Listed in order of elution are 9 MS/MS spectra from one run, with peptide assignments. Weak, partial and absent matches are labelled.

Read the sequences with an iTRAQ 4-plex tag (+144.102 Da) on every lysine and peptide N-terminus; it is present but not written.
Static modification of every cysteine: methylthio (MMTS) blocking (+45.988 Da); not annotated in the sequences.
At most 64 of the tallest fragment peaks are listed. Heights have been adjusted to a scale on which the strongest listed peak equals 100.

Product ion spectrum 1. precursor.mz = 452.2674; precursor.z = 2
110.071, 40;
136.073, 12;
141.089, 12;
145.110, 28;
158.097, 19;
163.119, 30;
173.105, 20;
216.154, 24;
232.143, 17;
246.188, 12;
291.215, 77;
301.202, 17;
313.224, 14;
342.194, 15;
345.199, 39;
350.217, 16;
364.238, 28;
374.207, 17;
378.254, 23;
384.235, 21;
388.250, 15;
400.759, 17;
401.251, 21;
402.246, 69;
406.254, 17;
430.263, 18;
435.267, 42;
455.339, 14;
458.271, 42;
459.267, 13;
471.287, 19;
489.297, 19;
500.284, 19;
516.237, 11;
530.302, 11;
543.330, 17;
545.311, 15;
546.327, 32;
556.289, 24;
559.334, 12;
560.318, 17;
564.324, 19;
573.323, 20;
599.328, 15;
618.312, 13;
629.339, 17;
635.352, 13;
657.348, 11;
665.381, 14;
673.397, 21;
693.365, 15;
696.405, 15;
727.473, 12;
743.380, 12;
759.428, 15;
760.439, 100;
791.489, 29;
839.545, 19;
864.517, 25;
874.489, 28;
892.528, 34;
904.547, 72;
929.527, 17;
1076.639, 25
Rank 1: unknown

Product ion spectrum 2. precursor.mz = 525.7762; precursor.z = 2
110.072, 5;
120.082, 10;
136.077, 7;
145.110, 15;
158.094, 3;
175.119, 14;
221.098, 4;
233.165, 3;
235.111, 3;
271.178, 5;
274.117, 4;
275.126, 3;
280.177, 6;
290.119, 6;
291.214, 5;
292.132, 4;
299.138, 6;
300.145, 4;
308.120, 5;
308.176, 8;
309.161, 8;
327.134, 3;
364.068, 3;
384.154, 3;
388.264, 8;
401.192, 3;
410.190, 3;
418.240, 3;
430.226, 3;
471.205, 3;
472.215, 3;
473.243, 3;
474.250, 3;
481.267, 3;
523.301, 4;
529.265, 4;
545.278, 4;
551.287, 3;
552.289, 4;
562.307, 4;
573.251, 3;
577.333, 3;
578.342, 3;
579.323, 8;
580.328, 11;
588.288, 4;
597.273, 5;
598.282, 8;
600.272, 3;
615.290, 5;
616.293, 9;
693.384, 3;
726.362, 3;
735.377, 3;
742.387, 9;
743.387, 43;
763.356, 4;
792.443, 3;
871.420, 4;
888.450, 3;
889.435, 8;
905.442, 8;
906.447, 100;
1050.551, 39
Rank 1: YYGSFIR selected as M+1
ID confidence: 40%
Peak annotations: 120.082 [imm. F], 136.077 [imm. Y], 145.110 [tag ion], 158.094 [y1-NH3+], 175.119 [y1+], 271.178 [y2-NH3+], 280.177 [a1+], 308.176 [b1+], 418.240 [y3-NH3+], 579.323 [y5+], 580.328 [y5+ M+1], 597.273 [b4-H2O+], 615.290 [b4+], 616.293 [b4+ M+1], 742.387 [y6+], 743.387 [y6+ M+1]

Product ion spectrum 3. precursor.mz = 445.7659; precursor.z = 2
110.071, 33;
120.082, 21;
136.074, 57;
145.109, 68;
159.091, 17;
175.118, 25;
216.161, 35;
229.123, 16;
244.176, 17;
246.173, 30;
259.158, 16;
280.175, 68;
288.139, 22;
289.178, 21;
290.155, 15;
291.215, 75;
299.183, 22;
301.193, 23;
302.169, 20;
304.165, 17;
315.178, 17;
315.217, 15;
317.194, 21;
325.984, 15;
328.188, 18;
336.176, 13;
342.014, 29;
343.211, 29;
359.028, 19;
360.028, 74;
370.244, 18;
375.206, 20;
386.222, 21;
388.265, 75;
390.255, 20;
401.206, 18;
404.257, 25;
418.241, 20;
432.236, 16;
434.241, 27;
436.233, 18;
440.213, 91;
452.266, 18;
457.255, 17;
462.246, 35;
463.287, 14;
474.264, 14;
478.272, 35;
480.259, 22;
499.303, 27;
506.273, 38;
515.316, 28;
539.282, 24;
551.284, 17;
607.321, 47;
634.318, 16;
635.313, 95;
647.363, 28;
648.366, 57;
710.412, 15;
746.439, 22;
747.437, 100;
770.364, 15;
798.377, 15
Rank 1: no confident match

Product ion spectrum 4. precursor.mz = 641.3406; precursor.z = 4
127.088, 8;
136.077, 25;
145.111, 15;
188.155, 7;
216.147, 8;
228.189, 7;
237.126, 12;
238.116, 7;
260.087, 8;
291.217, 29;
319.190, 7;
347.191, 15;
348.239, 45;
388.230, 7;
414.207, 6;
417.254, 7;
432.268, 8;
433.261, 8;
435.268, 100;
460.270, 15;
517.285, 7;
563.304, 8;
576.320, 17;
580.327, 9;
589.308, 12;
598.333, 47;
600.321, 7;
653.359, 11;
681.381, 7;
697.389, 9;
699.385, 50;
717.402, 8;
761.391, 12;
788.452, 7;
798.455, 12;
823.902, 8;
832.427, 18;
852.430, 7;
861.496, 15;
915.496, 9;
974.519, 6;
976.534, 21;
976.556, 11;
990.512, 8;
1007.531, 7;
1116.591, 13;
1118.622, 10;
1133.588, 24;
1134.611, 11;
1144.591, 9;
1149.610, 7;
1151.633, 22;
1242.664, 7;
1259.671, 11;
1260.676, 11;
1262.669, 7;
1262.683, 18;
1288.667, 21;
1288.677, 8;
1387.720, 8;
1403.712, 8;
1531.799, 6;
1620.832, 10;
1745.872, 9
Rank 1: ALRSEAMALDLDTDGLWVGLK
ID confidence: 45%
Peak annotations: 145.111 [tag ion], 188.155 [a1+], 216.147 [b1+], 291.217 [y1+], 823.902 [b14++], 852.430 [b15++], 974.519 [b8+], 1531.799 [b13+]

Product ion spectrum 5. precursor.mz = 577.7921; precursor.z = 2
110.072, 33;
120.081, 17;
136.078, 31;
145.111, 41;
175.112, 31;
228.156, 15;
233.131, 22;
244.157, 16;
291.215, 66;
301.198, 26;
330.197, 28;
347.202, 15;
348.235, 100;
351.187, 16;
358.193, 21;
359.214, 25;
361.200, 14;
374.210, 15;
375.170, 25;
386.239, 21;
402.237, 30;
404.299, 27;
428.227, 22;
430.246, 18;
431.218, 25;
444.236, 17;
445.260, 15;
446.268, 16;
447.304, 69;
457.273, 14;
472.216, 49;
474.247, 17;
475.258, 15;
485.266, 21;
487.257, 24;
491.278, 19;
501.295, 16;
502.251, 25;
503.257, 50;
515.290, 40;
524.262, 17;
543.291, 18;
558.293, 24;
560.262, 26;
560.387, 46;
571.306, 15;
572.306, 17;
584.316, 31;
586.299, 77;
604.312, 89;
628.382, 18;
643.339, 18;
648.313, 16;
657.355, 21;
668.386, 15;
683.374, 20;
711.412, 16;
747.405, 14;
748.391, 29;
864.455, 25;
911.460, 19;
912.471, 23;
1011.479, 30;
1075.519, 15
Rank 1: unknown

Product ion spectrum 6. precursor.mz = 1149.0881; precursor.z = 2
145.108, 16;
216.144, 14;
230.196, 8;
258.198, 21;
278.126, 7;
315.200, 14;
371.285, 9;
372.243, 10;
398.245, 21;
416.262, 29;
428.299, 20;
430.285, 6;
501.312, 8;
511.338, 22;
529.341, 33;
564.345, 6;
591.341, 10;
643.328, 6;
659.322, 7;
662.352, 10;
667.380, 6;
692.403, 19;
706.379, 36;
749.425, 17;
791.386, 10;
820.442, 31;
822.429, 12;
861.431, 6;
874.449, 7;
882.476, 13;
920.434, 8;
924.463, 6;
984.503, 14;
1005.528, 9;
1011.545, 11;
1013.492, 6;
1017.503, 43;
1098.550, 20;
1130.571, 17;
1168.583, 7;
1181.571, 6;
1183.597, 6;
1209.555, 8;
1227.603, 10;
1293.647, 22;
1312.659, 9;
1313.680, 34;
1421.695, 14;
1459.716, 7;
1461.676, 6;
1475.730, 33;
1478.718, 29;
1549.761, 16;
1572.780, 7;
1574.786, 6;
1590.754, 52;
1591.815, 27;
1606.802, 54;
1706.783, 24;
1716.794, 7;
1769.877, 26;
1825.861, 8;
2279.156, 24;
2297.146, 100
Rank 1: no peptide assigned

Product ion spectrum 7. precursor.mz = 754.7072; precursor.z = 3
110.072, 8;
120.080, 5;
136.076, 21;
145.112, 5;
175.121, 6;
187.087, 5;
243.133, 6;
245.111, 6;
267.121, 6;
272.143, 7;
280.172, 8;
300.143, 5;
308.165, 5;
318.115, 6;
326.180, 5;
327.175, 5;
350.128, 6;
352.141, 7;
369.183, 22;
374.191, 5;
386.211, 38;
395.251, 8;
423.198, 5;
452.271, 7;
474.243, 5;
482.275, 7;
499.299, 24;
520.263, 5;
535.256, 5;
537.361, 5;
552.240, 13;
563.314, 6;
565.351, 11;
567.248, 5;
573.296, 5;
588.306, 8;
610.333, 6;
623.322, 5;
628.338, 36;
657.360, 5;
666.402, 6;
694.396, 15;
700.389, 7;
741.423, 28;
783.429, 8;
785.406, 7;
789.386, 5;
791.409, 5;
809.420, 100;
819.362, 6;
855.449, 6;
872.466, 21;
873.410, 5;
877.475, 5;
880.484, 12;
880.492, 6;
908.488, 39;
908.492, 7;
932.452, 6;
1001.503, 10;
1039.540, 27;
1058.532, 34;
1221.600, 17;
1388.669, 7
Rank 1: unassigned
Several fragments fit a peptide of similar m/z: IHGLEDVMYGEMLELPGGR, 3+, precursor 754.04. Ions: 175.121 [y1+], 395.251 [b2+], 452.271 [b3+], 499.299 [y5+], 628.338 [y6+], 694.396 [b5+], 741.423 [y7+], 872.466 [y8+], 908.492 [b7+], 1001.503 [y9+], 1039.540 [b8+], 1058.532 [y10+], 1221.600 [y11+], 1388.669 [b11+]

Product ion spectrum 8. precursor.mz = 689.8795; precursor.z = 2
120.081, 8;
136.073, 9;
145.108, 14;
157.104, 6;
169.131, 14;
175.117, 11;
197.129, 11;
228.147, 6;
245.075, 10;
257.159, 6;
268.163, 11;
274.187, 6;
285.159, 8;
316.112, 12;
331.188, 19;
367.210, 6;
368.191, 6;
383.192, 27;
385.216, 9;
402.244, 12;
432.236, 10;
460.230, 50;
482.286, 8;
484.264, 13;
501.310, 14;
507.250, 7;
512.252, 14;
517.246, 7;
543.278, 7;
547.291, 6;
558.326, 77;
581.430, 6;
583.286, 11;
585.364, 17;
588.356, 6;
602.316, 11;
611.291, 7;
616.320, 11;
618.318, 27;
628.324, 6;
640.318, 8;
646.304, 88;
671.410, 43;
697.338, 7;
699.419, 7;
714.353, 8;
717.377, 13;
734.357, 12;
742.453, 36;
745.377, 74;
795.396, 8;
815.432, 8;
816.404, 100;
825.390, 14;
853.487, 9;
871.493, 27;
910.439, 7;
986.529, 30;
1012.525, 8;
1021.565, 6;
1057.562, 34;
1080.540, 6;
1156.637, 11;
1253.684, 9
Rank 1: unknown
Several fragments fit a peptide of similar m/z: WEWVAPVADEALGVQVR, 3+, precursor 690.36. Ions: 274.187 [y2+], 402.244 [y3+], 460.230 [b2+], 742.453 [y7+], 745.377 [b4+], 986.529 [y9+], 1057.562 [y10+], 1156.637 [y11+], 1253.684 [y12+]

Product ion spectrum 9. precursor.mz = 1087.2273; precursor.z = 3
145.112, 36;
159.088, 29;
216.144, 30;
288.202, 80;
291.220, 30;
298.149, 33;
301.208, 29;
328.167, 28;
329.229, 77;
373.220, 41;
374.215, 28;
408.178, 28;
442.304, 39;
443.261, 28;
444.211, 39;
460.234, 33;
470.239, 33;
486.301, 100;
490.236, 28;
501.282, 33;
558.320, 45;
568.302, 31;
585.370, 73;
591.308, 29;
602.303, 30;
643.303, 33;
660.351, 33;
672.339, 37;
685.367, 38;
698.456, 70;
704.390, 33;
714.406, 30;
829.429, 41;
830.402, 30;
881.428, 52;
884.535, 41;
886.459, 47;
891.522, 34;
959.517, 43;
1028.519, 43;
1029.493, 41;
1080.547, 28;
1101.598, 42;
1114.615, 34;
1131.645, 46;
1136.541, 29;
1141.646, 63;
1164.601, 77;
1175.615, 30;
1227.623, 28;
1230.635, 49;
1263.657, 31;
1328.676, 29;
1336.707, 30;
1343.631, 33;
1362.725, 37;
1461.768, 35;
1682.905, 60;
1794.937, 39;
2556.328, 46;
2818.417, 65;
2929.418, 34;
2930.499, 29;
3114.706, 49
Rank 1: ALIFDTETTGRVEPELIEAAWLAVSDLR
ID confidence: 80%
Peak annotations: 216.144 [b1+], 288.202 [y2+], 329.229 [b2+], 829.429 [b14-NH3++], 959.517 [y8+], 1101.598 [y10+], 1175.615 [b10-H2O+], 1230.635 [y11+], 1682.905 [y15+], 1794.937 [y16-NH3+], 2556.328 [y23+], 2818.417 [y25+]

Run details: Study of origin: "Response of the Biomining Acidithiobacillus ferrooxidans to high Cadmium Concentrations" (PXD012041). Sample species: Acidithiobacillus ferrooxidans ATCC 53993. Sample conditions: strain: ATCC 53993; material: cells; itraq mix: control (114), adapted to 100 mM CdSO4 (115), 60 min shock in 75 mM CdSO4 (116). The proteins were cleaved with trypsin. MS used: TripleTOF 5600.